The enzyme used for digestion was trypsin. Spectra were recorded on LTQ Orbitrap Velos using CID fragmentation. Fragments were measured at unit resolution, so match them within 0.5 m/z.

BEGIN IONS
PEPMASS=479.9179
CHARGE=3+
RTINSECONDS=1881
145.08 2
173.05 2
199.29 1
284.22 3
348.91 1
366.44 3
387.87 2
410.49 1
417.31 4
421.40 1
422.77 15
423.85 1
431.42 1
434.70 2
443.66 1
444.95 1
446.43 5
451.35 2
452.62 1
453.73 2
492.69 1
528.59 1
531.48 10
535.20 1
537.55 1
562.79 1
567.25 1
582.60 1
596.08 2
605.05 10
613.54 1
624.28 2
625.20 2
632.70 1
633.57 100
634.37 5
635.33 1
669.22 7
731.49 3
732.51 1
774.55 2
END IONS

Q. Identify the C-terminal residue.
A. Arginine, symbol R.

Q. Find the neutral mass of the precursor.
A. Mass (neutral) 1436.732 Da, computed as (m/z − 1.00728) × 3.

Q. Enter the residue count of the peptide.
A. It contains 12 residues.

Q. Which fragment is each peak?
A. 284.22 (y4^2+) | 417.31 (y6^2+ +HE) | 531.48 (y8^2+ +DI) | 633.57 (y10^2+ +GF) | 422.77 (y10^3+) | 669.22 (y11^2+ +A) | 446.43 (y11^3+) | 173.05 (b2 +TA) | 145.08 (a2) | 605.05 (y9^2+ or b6)

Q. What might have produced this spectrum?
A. TAGFDIHEVRHR (prob. 0.99)

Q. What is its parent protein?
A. Flagella cluster protein (FQA18_07420, A0A6C0UZ66), residues 2 to 13; the same sequence is also encoded elsewhere (other genes: 1).

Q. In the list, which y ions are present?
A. y4, y6, y8, y10 and y11.